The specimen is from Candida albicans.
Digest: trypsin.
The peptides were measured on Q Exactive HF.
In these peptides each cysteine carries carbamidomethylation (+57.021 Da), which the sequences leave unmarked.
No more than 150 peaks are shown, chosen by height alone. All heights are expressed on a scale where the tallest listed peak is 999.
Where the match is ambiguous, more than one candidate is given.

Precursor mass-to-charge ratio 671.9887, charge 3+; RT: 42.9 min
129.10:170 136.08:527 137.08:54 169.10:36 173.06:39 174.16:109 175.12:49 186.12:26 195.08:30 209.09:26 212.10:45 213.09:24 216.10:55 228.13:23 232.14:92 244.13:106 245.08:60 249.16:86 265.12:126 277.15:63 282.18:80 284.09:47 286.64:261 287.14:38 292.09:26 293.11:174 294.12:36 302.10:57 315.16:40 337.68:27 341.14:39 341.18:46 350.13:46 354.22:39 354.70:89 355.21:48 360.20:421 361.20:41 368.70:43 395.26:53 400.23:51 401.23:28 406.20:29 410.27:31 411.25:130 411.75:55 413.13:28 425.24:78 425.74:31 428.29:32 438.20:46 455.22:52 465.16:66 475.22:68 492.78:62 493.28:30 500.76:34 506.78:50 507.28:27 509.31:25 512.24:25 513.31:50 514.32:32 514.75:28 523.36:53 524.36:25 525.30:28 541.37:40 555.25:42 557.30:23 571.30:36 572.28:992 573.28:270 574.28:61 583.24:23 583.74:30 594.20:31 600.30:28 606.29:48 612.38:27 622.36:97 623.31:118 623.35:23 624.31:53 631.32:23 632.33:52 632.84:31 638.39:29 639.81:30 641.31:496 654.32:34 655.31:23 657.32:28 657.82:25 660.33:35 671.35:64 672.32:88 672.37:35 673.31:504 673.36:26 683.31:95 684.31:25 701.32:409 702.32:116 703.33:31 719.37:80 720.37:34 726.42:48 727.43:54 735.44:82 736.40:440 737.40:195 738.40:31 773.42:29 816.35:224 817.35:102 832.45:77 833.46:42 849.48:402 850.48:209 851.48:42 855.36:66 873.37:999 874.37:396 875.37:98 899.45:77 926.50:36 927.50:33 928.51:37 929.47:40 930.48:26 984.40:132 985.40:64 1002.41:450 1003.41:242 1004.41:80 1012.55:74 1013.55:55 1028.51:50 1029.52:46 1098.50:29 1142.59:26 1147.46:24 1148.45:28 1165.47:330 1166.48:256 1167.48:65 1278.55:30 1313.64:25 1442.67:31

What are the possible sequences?
NPDKPAIIYEGDEPDQGR, probability 0.99

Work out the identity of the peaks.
{"873.37": "y8", "572.28": "y5", "136.08": "immonium Y", "1002.41": "y9", "736.40": "b7", "360.20": "y3", "701.32": "y6", "849.48": "b8", "874.37": "y8 isotope", "1165.47": "y10", "573.28": "y5 isotope", "286.64": "y5^2+", "1166.48": "y10 isotope", "1003.41": "y9 isotope", "816.35": "y7", "850.48": "b8 isotope", "737.40": "b7 isotope", "293.11": "internal YE", "984.40": "y9-H2O", "265.12": "internal YE-CO", "623.31": "b6", "702.32": "y6 isotope", "244.13": "internal DK", "817.35": "y7 isotope", "875.37": "y8 2nd isotope", "622.36": "internal PDKPAI", "683.31": "y6-H2O", "232.14": "y2", "249.16": "internal IY-CO", "719.37": "b7-NH3", "282.18": "internal PAI", "1004.41": "y9 2nd isotope", "425.24": "b8^2+", "832.45": "b8-NH3", "1012.55": "b9", "475.22": "y4", "855.36": "y8-H2O", "465.16": "internal YEGD", "1167.48": "y10 2nd isotope", "985.40": "y9-H2O isotope", "277.15": "internal IY", "574.28": "y5 2nd isotope", "245.08": "internal DE", "302.10": "internal EGD", "1013.55": "b9 isotope", "137.08": "immonium Y isotope", "624.31": "b6 isotope", "395.26": "internal PAII", "455.22": "b4", "506.78": "b9^2+", "175.12": "y1", "606.29": "b6-NH3", "284.09": "internal EGD-H2O", "350.13": "internal YEG", "438.20": "b4-NH3", "341.18": "internal PDK", "212.10": "b2", "368.70": "b7^2+", "555.25": "y5-NH3", "833.46": "b8-NH3 isotope", "851.48": "b8 2nd isotope", "361.20": "y3 isotope", "173.06": "internal GD", "341.14": "internal PDQ", "287.14": "y5^2+ isotope", "571.30": "b10^2+", "169.10": "internal PA", "294.12": "internal YE isotope", "720.37": "b7-NH3 isotope", "738.40": "b7 2nd isotope", "425.74": "b8^2+ isotope", "410.27": "internal KPAI", "1442.67": "b13", "583.74": "y10^2+ isotope", "195.08": "b2-NH3", "1278.55": "y11", "406.20": "internal IYE", "1148.45": "y10-NH3", "657.32": "b12^2+", "507.28": "b9^2+ isotope", "1313.64": "b12", "684.31": "y6-H2O isotope", "657.82": "b12^2+ isotope", "213.09": "internal PD", "1147.46": "y10-H2O", "583.24": "y10^2+"}

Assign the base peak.
The identity of the m/z 873.37 peak is y8: the last 8 residues (GDEPDQGR), charge 1+.

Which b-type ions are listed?
b2, b4, b6, b7, b8, b9, b10, b12 and b13.

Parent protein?
Acetyl-coenzyme A synthetase 1 (ACS1, O94049), residues 110 to 127 (shared; other genes: 1).

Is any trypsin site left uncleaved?
Zero missed sites.